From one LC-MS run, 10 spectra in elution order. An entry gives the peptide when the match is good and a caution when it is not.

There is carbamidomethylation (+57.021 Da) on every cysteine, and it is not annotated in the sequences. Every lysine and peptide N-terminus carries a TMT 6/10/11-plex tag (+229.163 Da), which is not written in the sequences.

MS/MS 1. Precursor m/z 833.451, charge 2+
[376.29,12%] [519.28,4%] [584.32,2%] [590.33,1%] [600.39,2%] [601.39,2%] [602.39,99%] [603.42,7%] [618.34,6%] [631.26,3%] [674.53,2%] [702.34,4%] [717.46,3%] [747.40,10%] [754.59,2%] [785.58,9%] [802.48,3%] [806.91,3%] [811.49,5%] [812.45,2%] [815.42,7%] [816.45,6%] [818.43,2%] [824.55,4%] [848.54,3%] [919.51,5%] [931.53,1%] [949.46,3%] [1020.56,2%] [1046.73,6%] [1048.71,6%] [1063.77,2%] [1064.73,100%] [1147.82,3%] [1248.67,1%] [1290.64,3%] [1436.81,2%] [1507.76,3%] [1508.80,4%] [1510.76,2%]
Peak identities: 376.29 = y1+; 602.39 = y3+; 717.46 = y4+; 919.51 = y6+; 519.28 = b3+; 618.34 = b4+; 747.40 = b5+; 848.54 = b6+; 949.46 = b7+; 1064.73 = b8+; 1290.64 = b10+; 600.39 = b4-H2O+; 931.53 = b7-H2O+; 824.55 = precursor-H2O++; 603.42 = y3+ M+1
Leading candidate: STTVETTDPEK (99%)
Species: Homo sapiens

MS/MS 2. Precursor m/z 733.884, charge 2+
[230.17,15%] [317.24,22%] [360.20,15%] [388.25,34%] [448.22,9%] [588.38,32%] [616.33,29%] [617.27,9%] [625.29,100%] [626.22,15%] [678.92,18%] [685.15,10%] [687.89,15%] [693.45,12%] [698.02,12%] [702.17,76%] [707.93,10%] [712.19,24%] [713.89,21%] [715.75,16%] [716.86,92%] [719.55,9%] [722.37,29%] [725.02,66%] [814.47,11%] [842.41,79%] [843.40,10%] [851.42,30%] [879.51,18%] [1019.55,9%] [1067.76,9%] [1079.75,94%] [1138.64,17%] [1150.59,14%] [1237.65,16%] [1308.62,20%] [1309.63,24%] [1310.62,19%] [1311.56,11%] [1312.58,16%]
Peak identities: 625.29 = y6+; 851.42 = y8+; 1079.75 = y10+; 1150.59 = y11+; 317.24 = b1+; 388.25 = b2+; 616.33 = b4+; 842.41 = b6+; 1138.64 = b9+; 360.20 = a2+; 588.38 = a4+; 814.47 = a6+; 725.02 = precursor-H2O++; 617.27 = b4+ M+1; 626.22 = y6+ M+1; 843.40 = b6+ M+1
Leading candidate: SAPMPEPQAPGR (99%)

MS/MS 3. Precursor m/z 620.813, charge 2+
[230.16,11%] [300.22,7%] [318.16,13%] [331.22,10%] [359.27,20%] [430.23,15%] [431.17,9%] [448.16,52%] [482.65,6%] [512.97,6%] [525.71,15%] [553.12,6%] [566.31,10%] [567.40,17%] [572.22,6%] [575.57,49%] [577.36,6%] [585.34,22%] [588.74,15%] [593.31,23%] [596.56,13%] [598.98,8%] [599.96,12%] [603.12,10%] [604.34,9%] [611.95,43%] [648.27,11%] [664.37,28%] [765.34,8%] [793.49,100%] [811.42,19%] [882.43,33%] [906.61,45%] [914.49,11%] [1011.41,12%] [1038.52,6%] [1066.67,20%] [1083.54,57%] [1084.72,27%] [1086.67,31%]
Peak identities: 448.16 = y3+; 577.36 = y4+; 648.27 = y5+; 811.42 = y6+; 882.43 = y7+; 359.27 = b1+; 430.23 = b2+; 593.31 = b3+; 664.37 = b4+; 793.49 = b5+; 906.61 = b6+; 1066.67 = b7+; 318.16 = y2-NH3+; 331.22 = a1+; 1038.52 = a7+; 611.95 = precursor-H2O++
Leading candidate: EAYAELCR (99%)
Species: Homo sapiens

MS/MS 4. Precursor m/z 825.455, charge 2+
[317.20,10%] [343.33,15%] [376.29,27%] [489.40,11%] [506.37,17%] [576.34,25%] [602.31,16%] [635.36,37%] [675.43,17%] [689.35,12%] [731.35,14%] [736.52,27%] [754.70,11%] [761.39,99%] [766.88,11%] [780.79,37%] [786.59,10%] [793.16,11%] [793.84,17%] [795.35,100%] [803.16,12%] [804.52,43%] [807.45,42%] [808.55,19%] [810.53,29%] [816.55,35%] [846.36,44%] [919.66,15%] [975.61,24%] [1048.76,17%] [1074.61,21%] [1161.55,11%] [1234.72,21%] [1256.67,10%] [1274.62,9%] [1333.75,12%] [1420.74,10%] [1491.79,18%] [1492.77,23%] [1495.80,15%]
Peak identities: 376.29 = y1+; 489.40 = y2+; 576.34 = y3+; 675.43 = y4+; 804.52 = y5+; 919.66 = y6+; 1048.76 = y7+; 1234.72 = y9+; 1333.75 = y10+; 317.20 = b1+; 602.31 = b4+; 731.35 = b5+; 846.36 = b6+; 975.61 = b7+; 1074.61 = b8+; 1161.55 = b9+; 1274.62 = b10+; 786.59 = y5-H2O+; 1256.67 = b10-H2O+; 816.55 = precursor-H2O++
Leading candidate: SVGEEDEVSIK (99%)
Species: Homo sapiens

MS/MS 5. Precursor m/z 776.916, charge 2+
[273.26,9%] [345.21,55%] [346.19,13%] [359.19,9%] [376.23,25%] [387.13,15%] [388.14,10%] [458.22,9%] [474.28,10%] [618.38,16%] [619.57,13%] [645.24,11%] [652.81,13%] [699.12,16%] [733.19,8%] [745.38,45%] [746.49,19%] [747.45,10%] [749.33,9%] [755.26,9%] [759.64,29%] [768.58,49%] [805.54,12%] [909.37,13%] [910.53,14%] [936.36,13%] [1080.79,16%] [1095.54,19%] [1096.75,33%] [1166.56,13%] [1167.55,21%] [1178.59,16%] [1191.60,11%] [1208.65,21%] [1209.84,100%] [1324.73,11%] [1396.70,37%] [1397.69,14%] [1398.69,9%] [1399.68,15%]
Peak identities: 376.23 = y1+; 618.38 = y3+; 1208.65 = y8+; 345.21 = b1+; 474.28 = b2+; 749.33 = b4+; 359.19 = y1-NH3+; 1191.60 = y8-NH3+
Leading candidate: N[+0.9840]EFQGELEK (99%)
Species: Homo sapiens

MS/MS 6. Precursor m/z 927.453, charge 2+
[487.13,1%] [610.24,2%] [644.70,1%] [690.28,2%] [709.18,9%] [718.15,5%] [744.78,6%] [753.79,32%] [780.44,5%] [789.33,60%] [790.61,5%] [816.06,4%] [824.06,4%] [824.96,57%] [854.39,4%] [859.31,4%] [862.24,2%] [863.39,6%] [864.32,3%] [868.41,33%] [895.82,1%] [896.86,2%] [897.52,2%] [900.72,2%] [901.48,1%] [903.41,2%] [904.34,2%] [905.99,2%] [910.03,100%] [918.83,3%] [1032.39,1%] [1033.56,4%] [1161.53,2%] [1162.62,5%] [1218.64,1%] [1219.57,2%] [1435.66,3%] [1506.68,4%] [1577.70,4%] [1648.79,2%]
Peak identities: 789.33 = b5+; 1161.53 = b8+; 1218.64 = b9+
Leading candidate: AFLEVNEEGSEAAAST (85%)

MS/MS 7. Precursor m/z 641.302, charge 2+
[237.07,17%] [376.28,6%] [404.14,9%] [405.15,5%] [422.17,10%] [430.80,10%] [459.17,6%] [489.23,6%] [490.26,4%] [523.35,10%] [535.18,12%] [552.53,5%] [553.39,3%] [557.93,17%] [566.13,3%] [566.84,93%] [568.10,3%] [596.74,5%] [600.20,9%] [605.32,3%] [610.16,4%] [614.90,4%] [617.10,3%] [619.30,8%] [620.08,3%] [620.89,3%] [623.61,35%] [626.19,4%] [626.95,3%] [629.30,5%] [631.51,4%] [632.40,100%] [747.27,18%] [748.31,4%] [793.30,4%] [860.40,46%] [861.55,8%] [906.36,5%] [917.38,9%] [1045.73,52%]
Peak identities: 237.07 = y2+; 422.17 = y4+; 535.18 = y5+; 747.27 = b4+; 860.40 = b5+; 917.38 = b6+; 404.14 = y4-H2O+; 906.36 = y8-NH3+; 632.40 = precursor-H2O++; 748.31 = b4+ M+1; 861.55 = b5+ M+1
Leading candidate: ESDWLGQSM (99%)
Species: Homo sapiens

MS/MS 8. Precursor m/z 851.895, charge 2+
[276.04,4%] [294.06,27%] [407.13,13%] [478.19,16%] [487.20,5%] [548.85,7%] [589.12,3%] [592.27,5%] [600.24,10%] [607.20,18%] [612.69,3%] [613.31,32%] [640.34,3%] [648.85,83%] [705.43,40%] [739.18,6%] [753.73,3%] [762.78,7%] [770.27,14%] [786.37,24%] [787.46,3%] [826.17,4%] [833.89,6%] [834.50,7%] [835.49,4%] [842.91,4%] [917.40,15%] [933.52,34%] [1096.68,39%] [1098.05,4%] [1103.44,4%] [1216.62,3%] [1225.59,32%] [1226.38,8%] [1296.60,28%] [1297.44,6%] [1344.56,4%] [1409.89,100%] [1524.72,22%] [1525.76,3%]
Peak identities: 294.06 = y2+; 407.13 = y3+; 478.19 = y4+; 607.20 = y5+; 770.27 = y6+; 917.40 = y7+; 1103.44 = y9+; 1216.62 = y10+; 1344.56 = y11+; 487.20 = b2+; 600.24 = b3+; 786.37 = b5+; 933.52 = b6+; 1096.68 = b7+; 1225.59 = b8+; 1296.60 = b9+; 1409.89 = b10+; 1524.72 = b11+; 276.04 = y2-H2O+; 589.12 = y5-H2O+; 640.34 = b4-NH3+; 842.91 = precursor-H2O++; 787.46 = b5+ M+1; 1297.44 = b9+ M+1; 1525.76 = b11+ M+1
Leading candidate: EQLGEFYEALDC (99%)

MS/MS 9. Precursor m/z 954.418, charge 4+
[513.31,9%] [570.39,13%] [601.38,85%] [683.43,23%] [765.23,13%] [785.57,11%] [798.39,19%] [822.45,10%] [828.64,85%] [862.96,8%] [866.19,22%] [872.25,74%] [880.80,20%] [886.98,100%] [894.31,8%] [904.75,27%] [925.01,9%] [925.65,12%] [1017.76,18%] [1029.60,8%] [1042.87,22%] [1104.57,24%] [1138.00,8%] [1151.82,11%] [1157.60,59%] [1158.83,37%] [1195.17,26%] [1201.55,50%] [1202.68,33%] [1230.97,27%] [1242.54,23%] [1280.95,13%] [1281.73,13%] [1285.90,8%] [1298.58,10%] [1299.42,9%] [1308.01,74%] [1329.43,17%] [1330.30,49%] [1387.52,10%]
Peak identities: 765.23 = y7+; 894.31 = y8+; 1104.57 = y10+; 1201.55 = y11+; 601.38 = y11++; 1029.60 = y19++; 1195.17 = y22++; 1230.97 = y23++; 1280.95 = y24++; 1329.43 = y25++; 1387.52 = y26++; 513.31 = b3+; 570.39 = b4+; 683.43 = b5+; 798.39 = b6+; 1157.60 = b9+; 1242.54 = b22++; 1308.01 = b23++; 1298.58 = b23-H2O++; 1202.68 = y11+ M+1
Leading candidate: LGLGIDEDDPTADDTSAAVTEEMPPLEGDDDTSR with a calcium ion in place of two protons (+37.947 Da) (unlocalised) (40%)

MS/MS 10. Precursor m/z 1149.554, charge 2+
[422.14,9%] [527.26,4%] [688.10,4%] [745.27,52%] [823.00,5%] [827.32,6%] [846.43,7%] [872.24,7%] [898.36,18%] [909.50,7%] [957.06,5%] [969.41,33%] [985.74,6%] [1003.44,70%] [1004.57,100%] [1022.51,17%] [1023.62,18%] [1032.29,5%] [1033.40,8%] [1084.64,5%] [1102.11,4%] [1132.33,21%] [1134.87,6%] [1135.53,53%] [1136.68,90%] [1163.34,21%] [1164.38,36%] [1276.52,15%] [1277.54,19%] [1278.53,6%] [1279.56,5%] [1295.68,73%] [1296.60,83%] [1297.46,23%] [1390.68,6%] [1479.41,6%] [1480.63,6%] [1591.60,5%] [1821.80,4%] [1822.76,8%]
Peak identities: 1003.44 = y10+; 1163.34 = y11+; 1276.52 = y12+; 909.50 = b6+; 1022.51 = b7+; 1135.53 = b8+; 1295.68 = b9+; 1004.57 = b7-H2O+; 1277.54 = b9-H2O+
Leading candidate: ETTFNSLLCPSGGEVSEEL (90%)
Species: Homo sapiens

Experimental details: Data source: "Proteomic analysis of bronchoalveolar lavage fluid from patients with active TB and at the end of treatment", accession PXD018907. In terms of species, the sample is from Homo sapiens. Sample details: material: bronchoalveolar lavage fluid supernatant; mixed groups: active TB pretreatment and end of treatment in one TMT set; extract: albumin and IgG depleted, C18 StageTip fractionated peptides; fraction: fraction 2. The proteins underwent trypsin digestion. Tandem mass spectra were obtained on Orbitrap Fusion Lumos by means of CID fragmentation. Fragments were measured at unit resolution, so match them within 0.5 m/z.